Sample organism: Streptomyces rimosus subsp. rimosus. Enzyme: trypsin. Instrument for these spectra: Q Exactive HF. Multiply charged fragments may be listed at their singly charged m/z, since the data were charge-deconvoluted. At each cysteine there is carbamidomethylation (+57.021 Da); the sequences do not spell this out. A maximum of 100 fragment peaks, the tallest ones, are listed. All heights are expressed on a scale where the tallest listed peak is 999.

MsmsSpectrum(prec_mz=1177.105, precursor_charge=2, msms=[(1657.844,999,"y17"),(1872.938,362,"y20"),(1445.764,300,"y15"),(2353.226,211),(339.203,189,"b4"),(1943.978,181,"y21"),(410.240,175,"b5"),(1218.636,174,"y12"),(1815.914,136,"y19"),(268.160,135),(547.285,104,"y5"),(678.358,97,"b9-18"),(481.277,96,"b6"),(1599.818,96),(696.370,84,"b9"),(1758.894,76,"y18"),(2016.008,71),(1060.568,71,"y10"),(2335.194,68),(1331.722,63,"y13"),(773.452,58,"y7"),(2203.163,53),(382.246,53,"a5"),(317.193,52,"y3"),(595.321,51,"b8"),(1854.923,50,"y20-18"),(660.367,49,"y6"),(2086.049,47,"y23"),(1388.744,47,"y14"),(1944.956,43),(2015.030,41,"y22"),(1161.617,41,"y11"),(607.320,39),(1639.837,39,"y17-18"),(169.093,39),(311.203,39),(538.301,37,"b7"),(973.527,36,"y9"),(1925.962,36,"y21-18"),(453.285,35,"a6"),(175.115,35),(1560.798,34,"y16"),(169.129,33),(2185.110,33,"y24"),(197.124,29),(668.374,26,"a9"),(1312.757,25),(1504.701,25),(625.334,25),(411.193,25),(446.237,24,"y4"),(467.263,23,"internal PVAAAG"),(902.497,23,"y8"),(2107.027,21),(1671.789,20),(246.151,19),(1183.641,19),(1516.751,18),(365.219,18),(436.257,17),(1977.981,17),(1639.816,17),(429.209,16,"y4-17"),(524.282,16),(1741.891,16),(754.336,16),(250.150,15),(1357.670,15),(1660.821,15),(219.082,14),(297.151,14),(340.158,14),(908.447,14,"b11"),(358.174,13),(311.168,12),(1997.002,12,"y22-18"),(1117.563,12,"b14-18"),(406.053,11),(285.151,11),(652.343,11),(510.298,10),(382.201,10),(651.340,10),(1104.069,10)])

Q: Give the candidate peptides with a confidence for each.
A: APVAAAGGTPDGGLGTSAELITEAAR
ID confidence: very high
Close rivals: none

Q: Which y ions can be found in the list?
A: y3, y4, y5, y6, y7, y8, y9, y10, y11, y12, y13, y14, y15, y16, y17, y18, y19, y20, y21, y22, y23 and y24.

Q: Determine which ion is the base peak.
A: It is y17 at m/z 1657.844: the last 17 residues (PDGGLGTSAELITEAAR), charge 1+.

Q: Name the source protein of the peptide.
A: phosphoenolpyruvate--glycerone phosphotransferase (dhaM, A0ABY3ZC83), residues 44 to 69.